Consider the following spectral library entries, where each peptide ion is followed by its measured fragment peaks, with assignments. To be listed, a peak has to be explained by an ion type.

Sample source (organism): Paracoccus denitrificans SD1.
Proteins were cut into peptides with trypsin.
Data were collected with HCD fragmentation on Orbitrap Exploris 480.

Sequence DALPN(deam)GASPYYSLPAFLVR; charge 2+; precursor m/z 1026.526
159.076 (4) (a(2))
175.119 (6) (y(1))
187.072 (9) (b(2))
213.087 (3) (internal PN(deam))
270.109 (6) (internal PN(deam)G)
274.186 (2) (y(2))
300.155 (2) (b(3))
313.149 (3) (internal GASP)
341.145 (9) (internal PN(deam)GA)
387.271 (2) (y(3))
428.177 (19) (internal PN(deam)GAS)
534.338 (2) (y(4))
640.293 (2) (b(7))
663.367 (2) (y(11)++)
702.430 (21) (y(6))
727.328 (3) (b(8))
815.515 (4) (y(7))
867.948 (7) (y(16)-H2O++)
876.952 (100) (y(16)++)
902.546 (12) (y(8))
933.492 (3) (y(17)++)
1065.610 (9) (y(9))
1228.671 (4) (y(10))
1325.726 (40) (y(11))
1412.760 (15) (y(12))
1483.791 (5) (y(13))
1540.817 (4) (y(14))
1655.843 (6) (y(15))
1734.893 (2) (y(16)-H2O)
1752.892 (13) (y(16))
Confidence: firm, 99%